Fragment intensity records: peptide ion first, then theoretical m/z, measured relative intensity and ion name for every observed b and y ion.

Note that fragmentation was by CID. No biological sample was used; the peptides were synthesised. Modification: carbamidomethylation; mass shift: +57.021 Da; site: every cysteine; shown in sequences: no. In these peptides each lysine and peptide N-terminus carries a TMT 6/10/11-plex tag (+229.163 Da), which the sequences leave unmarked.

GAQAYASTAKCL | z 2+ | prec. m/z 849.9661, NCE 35
287.192=8 [b1]
358.229=18 [b2]
486.287=43 [b3]
557.324=48 [b4]
607.326=2 [y9++]
649.390=29 [y3]
671.355=2 [y10++]
704.403=100 [b10++]
706.874=1 [y11++]
720.428=79 [y4]
784.419=62 [b11++]
791.425=43 [b6]
821.475=34 [y5]
878.457=16 [b7]
908.507=50 [y6]
979.544=73 [y7]
1050.542=13 [b9]
1142.608=51 [y8]
1213.645=35 [y9]
1341.703=16 [y10]
1407.800=1 [b10]
1412.740=8 [y11]

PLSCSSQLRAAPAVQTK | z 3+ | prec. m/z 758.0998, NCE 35
376.276=28 [y1]
436.774=13 [y6++]
440.307=25 [b2]
472.292=4 [y7++]
477.323=36 [y2]
527.339=17 [b3]
585.861=11 [y9++]
605.382=36 [y3]
629.842=53 [b9++]
642.404=6 [y10++]
665.361=25 [b10++]
687.370=28 [b4]
700.880=62 [b11++]
704.450=26 [y4]
706.433=19 [y11++]
749.406=11 [b12++]
774.402=9 [b5]
775.488=15 [y5]
784.924=13 [b13++]
793.465=19 [y13++]
834.459=28 [b14++]
861.434=8 [b6]
872.540=100 [y6]
873.480=74 [y14++]
898.488=21 [b15++]
916.996=34 [y15++]
943.577=21 [y7]
949.012=15 [b16++]
973.538=30 [y16++]
989.492=23 [b7]
1014.615=30 [y8]
1102.576=9 [b8]
1400.752=11 [b11]
1667.910=2 [b14]

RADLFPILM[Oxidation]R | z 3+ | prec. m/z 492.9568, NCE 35
286.671=100 [b3++]
323.191=5 [y5++]
343.213=11 [b4++]
416.748=21 [b5++]
465.274=11 [b6++]
578.358=11 [b8++]
645.375=11 [y5]
651.876=5 [b9++]
905.528=11 [y7]

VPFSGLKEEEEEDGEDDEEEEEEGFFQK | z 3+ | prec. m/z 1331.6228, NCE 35
376.276=2 [y1]
504.334=3 [y2]
573.360=2 [b3]
594.381=2 [b7++]
651.403=8 [y3]
658.903=4 [b8++]
660.392=2 [b4]
717.413=2 [b5]
723.424=6 [b9++]
787.945=9 [b10++]
798.471=4 [y4]
830.497=2 [b6]
852.466=7 [b11++]
855.493=18 [y5]
916.988=10 [b12++]
974.501=100 [b13++]
984.535=11 [y6]
1003.012=4 [b14++]
1023.437=1 [y15++]
1067.533=12 [b15++]
1080.950=1 [y16++]
1113.578=13 [y7]
1125.047=35 [b16++]
1145.471=1 [y17++]
1182.560=32 [b17++]
1187.755=4 [b7]
1209.993=2 [y18++]
1242.620=12 [y8]
1247.082=14 [b18++]
1274.514=2 [y19++]
1311.603=9 [b19++]
1316.798=2 [b8]
1371.663=9 [y9]
1376.124=12 [b20++]
1403.557=1 [y21++]
1440.645=12 [b21++]
1445.840=2 [b9]
1500.706=7 [y10]
1505.167=15 [b22++]
1569.688=16 [b23++]
1574.883=2 [b10]
1582.186=3 [y22++]
1598.199=6 [b24++]
1629.748=20 [y11]
1638.728=1 [y23++]
1667.238=3 [y24++]
1671.733=8 [b25++]
1703.926=2 [b11]
1710.754=4 [y25++]
1744.775=23 [y12]
1784.289=1 [y26++]
1809.296=7 [b27++]
1832.968=63 [b12]
1859.802=6 [y13]
1947.995=6 [b13]

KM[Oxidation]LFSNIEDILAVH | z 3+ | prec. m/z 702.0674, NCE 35
255.145=3 [y2]
326.182=2 [y3]
424.277=1 [b3++]
439.266=1 [y4]
497.812=3 [b4++]
512.277=1 [y9++]
541.328=1 [b5++]
552.350=7 [y5]
555.793=8 [y10++]
598.349=7 [b6++]
654.891=8 [b7++]
667.377=1 [y6]
719.412=8 [b8++]
776.926=83 [b9++]
796.420=1 [y7]
833.468=64 [b10++]
890.010=48 [b11++]
925.529=100 [b12++]
975.063=42 [b13++]

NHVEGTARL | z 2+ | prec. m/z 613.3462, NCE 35
230.648=12 [y4++]
344.213=25 [b1]
434.230=8 [b6++]
460.288=12 [y4]
469.748=4 [b7++]
481.272=38 [b2]
517.309=88 [y5]
547.799=100 [b8++]
580.340=33 [b3]
646.352=25 [y6]
709.383=83 [b4]
745.420=25 [y7]
766.405=4 [b5]
867.452=4 [b6]
882.479=33 [y8]
938.489=8 [b7]

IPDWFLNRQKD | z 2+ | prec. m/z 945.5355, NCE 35
343.254=12 [b1]
555.334=23 [b3]
619.361=2 [y3]
668.372=38 [y8++]
700.388=2 [b9++]
725.886=2 [y9++]
741.413=4 [b4]
774.412=27 [y10++]
775.462=2 [y4]
879.017=28 [b10++]
888.482=100 [b5]
889.505=30 [y5]
1001.566=1 [b6]
1002.589=3 [y6]
1115.609=2 [b7]
1149.658=2 [y7]
1271.710=1 [b8]
1335.737=28 [y8]
1399.768=1 [b9]
1547.817=29 [y10]

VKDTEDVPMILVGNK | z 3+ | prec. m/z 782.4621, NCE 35
329.239=1 [b1]
343.752=6 [b2++]
376.276=16 [y1]
380.250=1 [y5++]
401.265=13 [b3++]
451.789=2 [b4++]
490.319=15 [y2]
502.312=2 [y7++]
516.310=4 [b5++]
547.340=75 [y3]
550.839=12 [y8++]
573.824=100 [b6++]
600.373=2 [y9++]
623.358=80 [b7++]
646.409=40 [y4]
657.886=4 [y10++]
671.885=18 [b8++]
686.497=3 [b2]
737.405=37 [b9++]
759.493=38 [y5]
772.931=8 [y12++]
793.947=66 [b10++]
801.523=7 [b3]
830.445=2 [y13++]
850.489=67 [b11++]
872.577=10 [y6]
900.023=59 [b12++]
902.571=2 [b4]
928.534=13 [b13++]
985.555=6 [b14++]
1003.617=5 [y7]
1009.074=3 [y14++]
1031.614=1 [b5]
1100.670=29 [y8]
1146.641=8 [b6]
1199.738=10 [y9]
1245.709=23 [b7]
1314.765=1 [y10]
1473.802=1 [b9]
1544.856=3 [y12]
1586.886=1 [b10]

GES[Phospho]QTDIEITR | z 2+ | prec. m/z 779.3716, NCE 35
276.167=4 [y2]
287.192=1 [b1]
316.192=1 [y5++]
389.251=17 [y3]
416.234=7 [b2]
424.230=3 [y7++]
488.259=11 [y8++]
518.293=14 [y4]
571.758=2 [y9++]
583.233=9 [b3]
631.377=100 [y5]
636.279=16 [y10++]
711.291=14 [b4]
746.404=89 [y6]
812.339=6 [b5]
847.452=20 [y7]
927.366=45 [b6]
975.511=25 [y8]
1040.450=13 [b7]
1142.509=3 [y9]
1169.492=12 [b8]
1282.577=7 [b9]
1383.624=9 [b10]